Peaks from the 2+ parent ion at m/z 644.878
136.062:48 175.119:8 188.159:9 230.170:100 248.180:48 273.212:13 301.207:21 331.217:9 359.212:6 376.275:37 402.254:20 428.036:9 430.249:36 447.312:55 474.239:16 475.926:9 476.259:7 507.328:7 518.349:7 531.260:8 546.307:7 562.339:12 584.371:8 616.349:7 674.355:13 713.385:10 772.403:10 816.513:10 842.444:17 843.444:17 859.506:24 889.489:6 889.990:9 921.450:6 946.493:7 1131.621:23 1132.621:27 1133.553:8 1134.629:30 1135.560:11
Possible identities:
  [TMT6plex]-AEPTVDAK[TMT6plex], confident
Chemical formula: C51[13C]8H99N11[15N]2O18
Theoretical neutral mass: 1287.7440 Da
Matched intensity: 48%
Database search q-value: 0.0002
Precursor neutral mass: 1287.741 Da
Stretches of unproven order: P3-V5
Labelled peaks:
- 230.170: intact tag
- 447.312: y2
- 376.275: y1
- 430.249: b2
- 859.506: y6
- 301.207: b1
- 402.254: a2
- 843.444: b6 13C
- 842.444: b6
- 273.212: a1
- 562.339: y3

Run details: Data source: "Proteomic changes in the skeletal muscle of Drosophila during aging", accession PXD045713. The sample is from Drosophila melanogaster. Sample conditions: run type: fraction series; strain: w1118; material: thorax (skeletal muscle), male; mixed conditions: age 1 week and 8 weeks; fraction: 2. Peptides were produced with trypsin as the protease. Instrument: Orbitrap Fusion, HCD.